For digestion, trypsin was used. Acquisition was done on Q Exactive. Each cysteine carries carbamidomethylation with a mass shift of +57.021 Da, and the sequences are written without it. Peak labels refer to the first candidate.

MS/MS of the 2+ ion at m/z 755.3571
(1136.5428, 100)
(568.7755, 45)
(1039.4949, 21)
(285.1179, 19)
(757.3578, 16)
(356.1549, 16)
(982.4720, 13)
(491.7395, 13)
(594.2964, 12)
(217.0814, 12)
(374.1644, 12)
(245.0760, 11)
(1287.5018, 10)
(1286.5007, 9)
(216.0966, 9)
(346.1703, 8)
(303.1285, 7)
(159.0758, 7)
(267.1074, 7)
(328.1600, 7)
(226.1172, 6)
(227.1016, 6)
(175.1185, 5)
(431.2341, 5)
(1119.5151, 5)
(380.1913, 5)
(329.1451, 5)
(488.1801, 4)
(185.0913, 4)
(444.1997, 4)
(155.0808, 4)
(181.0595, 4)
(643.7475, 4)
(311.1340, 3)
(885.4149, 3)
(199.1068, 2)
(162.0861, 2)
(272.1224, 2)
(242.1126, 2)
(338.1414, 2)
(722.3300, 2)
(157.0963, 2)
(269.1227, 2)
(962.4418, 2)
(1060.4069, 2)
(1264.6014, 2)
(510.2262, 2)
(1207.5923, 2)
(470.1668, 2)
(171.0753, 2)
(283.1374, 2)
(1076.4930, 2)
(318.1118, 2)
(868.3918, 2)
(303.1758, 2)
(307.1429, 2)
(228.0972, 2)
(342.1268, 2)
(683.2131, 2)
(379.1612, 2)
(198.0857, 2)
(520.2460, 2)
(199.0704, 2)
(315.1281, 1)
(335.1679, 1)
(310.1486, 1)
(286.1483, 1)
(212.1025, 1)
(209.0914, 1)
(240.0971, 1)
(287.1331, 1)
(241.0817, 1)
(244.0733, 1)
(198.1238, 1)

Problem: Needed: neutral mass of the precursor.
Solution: From (m/z − 1.00728) × 2 we get 1508.700 Da.

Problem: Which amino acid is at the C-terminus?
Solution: Arginine, symbol R.

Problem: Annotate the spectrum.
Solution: y1 +R at 175.1185, y2 +Q at 303.1758, y3 +Q at 431.2341, y4 +Y at 594.2964, y5 +Y at 757.3578, y6 +Q at 885.4149, y7 +P at 982.4720, y7(2+) at 491.7395, y8 +G at 1039.4949, y8(2+) at 520.2460, y9 +P at 1136.5428, y9(2+) at 568.7755, y10 +A at 1207.5923, y11 +G at 1264.6014, b2 +SA at 159.0758, b4 +SG at 303.1285, b5 +A at 374.1644, y2-17 at 286.1483, y6-17 at 868.3918, y9-17 at 1119.5151, b3-18 at 228.0972, b4-18 at 285.1179, b5-18 at 356.1549, b7-18 at 510.2262, a5 at 346.1703, int PG at 155.0808, int ASG-18 at 198.0857, int PQ-28 at 198.1238, int ASG at 216.0966, int PQ at 226.1172, int GPQ at 283.1374, int ASGA at 287.1331, int PGPQ at 380.1913

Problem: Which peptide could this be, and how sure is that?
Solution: SASGAPGPQYYQQR - high, 99%

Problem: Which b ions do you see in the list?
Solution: b2, b4 and b5.

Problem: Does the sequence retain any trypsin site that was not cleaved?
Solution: No missed sites.

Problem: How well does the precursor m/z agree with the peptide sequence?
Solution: Calculation gives m/z 755.3577, hence an error of -0.8 ppm.

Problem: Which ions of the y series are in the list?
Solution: y1, y2, y3, y4, y5, y6, y7, y8, y9, y10 and y11.